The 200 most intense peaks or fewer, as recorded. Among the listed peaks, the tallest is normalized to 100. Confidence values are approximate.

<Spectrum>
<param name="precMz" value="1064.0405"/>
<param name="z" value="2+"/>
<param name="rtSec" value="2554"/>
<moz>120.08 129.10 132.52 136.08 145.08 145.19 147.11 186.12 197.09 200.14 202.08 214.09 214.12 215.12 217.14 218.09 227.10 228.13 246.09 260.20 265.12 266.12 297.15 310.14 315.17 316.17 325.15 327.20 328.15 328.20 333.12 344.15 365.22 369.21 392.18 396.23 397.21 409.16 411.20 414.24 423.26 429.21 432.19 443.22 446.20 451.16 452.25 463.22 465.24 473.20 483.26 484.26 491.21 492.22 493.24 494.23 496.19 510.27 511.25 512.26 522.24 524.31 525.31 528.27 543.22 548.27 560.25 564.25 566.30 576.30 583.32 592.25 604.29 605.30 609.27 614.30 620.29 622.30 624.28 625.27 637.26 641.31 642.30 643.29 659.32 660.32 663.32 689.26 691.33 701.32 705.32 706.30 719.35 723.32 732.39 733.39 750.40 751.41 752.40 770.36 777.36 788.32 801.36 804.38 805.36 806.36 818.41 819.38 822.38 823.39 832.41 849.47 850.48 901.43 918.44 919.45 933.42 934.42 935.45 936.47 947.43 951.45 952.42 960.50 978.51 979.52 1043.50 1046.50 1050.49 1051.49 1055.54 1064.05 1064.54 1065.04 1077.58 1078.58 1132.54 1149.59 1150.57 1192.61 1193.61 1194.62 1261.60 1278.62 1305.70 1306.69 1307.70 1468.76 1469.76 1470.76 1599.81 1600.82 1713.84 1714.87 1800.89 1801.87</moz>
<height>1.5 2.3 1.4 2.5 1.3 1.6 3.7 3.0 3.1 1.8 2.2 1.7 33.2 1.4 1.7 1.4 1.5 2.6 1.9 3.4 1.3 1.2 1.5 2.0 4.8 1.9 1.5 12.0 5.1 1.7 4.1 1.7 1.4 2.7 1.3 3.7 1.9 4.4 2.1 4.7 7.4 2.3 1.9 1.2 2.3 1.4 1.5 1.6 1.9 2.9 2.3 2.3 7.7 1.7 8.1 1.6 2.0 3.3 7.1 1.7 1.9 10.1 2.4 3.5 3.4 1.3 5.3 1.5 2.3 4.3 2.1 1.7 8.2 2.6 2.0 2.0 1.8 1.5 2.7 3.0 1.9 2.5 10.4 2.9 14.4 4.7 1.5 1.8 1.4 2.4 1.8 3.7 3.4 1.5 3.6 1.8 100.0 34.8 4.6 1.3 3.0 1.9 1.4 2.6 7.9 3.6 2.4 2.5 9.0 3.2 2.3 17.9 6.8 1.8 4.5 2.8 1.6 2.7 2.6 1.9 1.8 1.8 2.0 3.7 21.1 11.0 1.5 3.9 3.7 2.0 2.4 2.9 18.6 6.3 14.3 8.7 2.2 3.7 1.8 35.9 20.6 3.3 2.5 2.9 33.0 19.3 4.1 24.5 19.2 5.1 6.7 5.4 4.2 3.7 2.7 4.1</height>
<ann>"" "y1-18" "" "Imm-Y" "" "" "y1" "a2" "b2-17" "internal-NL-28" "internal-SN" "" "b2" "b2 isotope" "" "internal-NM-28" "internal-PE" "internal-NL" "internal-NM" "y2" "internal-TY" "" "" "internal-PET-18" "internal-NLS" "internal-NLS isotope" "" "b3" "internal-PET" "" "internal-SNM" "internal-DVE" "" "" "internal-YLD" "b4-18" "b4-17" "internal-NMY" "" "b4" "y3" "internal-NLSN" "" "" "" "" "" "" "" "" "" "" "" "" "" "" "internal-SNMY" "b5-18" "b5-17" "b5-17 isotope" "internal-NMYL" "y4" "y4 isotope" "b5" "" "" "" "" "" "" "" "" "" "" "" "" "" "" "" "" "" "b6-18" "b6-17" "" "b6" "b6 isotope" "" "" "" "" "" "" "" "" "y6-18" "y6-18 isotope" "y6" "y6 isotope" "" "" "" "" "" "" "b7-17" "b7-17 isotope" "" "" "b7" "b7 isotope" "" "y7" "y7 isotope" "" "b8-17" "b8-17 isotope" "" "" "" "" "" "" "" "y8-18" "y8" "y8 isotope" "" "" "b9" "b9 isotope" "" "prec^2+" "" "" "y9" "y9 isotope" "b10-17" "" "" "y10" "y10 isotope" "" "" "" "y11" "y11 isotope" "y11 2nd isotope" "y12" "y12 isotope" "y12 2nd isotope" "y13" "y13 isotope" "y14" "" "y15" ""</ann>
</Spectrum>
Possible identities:
- VNLSNMYLDVEVPETYIK (99%)
Precursor mass error: +2.8 ppm
Matched intensity: 74%
Cleavages seen: 15 of 17
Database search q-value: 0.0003
Cleavage: one end was not made by the enzyme

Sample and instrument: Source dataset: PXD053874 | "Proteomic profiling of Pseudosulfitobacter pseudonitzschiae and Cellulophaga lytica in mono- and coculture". The study's record names Cellulophaga lytica and Pseudosulfitobacter pseudonitzschiae. Experimental condition: material: cells from agar colonies; medium: RMAR agar (1.2% agar). Protease for the digest: trypsin. The instrument was Orbitrap Exploris 480, and the fragmentation method was HCD.